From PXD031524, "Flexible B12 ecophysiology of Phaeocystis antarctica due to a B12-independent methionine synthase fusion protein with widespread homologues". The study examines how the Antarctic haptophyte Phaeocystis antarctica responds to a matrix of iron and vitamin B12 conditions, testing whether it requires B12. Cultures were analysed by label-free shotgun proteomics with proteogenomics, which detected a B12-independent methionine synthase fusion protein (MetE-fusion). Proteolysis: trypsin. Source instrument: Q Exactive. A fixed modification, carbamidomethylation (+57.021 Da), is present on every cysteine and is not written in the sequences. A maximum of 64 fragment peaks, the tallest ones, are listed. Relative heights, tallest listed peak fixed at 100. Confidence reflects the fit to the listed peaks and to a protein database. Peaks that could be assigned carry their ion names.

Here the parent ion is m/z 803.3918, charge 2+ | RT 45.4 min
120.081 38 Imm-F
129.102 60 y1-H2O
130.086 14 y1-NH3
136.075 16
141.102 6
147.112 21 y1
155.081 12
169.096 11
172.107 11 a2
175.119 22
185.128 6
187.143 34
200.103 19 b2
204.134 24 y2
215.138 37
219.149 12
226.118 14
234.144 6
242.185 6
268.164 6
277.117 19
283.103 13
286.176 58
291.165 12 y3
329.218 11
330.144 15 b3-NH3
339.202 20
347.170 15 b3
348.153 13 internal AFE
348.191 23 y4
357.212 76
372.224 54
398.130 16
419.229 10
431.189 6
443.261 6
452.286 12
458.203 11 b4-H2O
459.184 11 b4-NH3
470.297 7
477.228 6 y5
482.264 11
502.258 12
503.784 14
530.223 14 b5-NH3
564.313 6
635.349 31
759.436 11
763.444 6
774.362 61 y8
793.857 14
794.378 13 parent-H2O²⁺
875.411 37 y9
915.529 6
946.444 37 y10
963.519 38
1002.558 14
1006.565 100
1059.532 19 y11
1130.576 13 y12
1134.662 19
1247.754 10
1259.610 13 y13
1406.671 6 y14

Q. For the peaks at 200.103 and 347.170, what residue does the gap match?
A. With a residue mass of 147.068, phenylalanine (F) matches the gap of 147.067.

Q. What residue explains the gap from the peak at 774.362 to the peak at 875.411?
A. They sit 101.049 apart, and that matches threonine (T) (residue mass 101.048).

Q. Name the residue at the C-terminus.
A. The residue is lysine (K).

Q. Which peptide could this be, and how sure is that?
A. {"QAFEALATPAEEGSGK": 0.99}
Likely interfering peptide: TIAAIKPPLANAAPAGK (2+), giving b2 215.138, b3 286.176, b4 357.212, y4 372.224, y5 443.261, b5 470.297, y11 1006.565, y12 1134.662